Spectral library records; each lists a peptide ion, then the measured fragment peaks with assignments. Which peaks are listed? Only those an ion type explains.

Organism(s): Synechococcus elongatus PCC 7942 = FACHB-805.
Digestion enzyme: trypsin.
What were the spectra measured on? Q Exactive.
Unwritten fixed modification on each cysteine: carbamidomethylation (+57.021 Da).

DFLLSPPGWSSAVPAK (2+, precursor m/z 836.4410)
  120.081=25 "imm F"
  129.102=7 "y1-H2O"
  130.086=6 "y1-NH3"
  141.102=6 "internal PA-CO"
  147.113=13 "y1"
  155.081=7 "internal PG"
  157.097=6 "internal SP-CO"
  159.091=7 "imm W"
  169.097=9 "internal PA"
  185.092=7 "internal SP"
  199.180=7 "internal LL-CO"
  201.123=9 "y2-NH3"
  218.150=8 "y2"
  227.175=3 "internal LL"
  235.108=64 "a2"
  258.144=7 "internal SAV"
  263.102=100 "b2"
  314.207=6 "internal LLS"
  315.203=33 "y3"
  376.187=39 "b3"
  438.212=7 "internal PPGW"
  500.264=6 "y10(2+)"
  525.245=6 "internal PPGWS"
  548.793=25 "y11(2+)"
  572.341=5 "y6"
  999.520=8 "y10"
  1078.569=5 "y11-H2O"
  1096.577=41 "y11"
  1183.604=11 "y12"
Conf.: 99%